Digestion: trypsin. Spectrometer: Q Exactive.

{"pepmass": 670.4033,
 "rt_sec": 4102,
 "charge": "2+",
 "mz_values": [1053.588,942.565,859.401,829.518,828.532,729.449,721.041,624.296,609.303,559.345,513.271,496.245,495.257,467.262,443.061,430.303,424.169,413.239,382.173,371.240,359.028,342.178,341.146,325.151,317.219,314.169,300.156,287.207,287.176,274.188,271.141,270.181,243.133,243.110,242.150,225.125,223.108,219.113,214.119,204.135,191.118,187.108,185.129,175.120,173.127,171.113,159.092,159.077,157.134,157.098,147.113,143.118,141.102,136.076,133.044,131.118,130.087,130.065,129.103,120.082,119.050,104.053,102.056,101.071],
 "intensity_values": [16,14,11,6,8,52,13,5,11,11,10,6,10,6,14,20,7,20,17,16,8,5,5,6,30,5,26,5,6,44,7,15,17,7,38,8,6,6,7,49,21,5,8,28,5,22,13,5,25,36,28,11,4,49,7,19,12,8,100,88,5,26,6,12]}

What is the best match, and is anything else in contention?
1. GVLQNVGLELLGK 99%

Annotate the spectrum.
Q immonium	101.071
E immonium	102.056
a2	129.103
y1-NH3	130.087
y1	147.113
b2	157.098
y2-NH3	187.108
y2	204.135
b3	270.181
int. NVG	271.141
int. GLE	300.156
y3	317.219
int. QNV	342.178
int. GLEL	413.239
y4	430.303
b5-NH3	495.257
y5	559.345
y7	729.449
y9	942.565
y10-NH3	1053.588

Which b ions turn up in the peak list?
b2 and b3.

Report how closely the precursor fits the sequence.
Using the theoretical m/z of 670.4008, one obtains an error of +3.7 ppm.

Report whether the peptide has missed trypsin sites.
No missed cleavages.